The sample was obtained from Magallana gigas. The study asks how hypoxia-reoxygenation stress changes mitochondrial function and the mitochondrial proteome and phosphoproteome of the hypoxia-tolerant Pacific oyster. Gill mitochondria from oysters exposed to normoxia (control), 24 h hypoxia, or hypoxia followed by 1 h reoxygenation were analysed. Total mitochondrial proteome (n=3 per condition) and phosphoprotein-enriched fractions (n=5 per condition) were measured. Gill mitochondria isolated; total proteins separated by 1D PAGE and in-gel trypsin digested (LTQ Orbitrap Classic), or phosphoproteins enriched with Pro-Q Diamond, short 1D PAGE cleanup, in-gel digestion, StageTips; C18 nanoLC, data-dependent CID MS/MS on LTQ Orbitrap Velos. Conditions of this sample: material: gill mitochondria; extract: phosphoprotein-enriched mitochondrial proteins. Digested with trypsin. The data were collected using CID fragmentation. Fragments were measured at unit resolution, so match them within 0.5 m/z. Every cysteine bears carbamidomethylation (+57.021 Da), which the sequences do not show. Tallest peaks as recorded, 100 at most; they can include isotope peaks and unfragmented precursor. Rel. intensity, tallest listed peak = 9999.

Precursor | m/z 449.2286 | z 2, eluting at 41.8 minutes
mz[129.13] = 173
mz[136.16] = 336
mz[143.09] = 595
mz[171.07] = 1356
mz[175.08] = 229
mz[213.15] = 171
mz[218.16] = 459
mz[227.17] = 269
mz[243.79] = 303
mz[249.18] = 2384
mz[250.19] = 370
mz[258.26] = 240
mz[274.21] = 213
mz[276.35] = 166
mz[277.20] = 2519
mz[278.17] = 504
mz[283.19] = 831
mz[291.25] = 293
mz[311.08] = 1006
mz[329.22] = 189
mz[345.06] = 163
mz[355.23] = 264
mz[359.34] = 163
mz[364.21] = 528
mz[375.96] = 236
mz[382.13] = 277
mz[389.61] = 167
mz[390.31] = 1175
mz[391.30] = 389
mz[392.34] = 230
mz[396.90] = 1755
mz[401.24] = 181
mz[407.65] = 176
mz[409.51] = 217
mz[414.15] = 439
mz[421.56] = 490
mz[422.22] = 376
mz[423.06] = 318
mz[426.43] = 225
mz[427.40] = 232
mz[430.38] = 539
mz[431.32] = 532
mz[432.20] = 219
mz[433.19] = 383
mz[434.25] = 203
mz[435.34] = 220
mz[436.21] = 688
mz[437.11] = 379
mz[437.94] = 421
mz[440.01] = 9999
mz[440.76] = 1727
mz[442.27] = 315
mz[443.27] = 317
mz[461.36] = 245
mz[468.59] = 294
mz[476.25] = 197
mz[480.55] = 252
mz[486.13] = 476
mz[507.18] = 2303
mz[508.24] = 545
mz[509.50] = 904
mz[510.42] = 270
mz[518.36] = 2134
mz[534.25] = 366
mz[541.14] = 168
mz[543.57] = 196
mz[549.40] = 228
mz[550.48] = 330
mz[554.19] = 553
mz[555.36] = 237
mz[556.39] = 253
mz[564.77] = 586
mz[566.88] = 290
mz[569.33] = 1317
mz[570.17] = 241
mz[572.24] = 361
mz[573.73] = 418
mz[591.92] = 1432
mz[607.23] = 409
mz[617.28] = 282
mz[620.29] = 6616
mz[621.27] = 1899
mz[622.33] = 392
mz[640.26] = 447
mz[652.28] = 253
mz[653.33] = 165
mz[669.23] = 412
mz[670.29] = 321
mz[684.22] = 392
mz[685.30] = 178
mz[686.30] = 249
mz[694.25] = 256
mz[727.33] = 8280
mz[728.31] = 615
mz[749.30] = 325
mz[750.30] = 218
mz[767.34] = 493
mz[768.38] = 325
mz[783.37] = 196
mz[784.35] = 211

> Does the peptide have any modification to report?
Negative.

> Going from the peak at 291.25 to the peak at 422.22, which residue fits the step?
It works out to 130.97, which fits methionine (M) (residue mass 131.04).

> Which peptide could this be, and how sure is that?
AVSAFMSGK
Confidence: confident, 99%

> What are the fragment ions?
[(291.25, "y3"), (422.22, "y4"), (569.33, "y5"), (640.26, "y6"), (727.33, "y7"), (171.07, "b2"), (258.26, "b3"), (607.23, "b6"), (694.25, "b7"), (311.08, "b4-H2O"), (143.09, "a2"), (440.01, "precursor-H2O^2"), (570.17, "y5 M+1"), (728.31, "y7 M+1")]

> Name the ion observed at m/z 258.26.
m/z 258.26 corresponds to b3, i.e. the first 3 residues (AVS), charge 1+.

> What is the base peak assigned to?
Peak at m/z 440.01, assigned precursor-H2O^2: the whole peptide after loss of water.

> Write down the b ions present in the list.
b2, b3, b6 and b7.

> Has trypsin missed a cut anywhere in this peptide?
None were missed.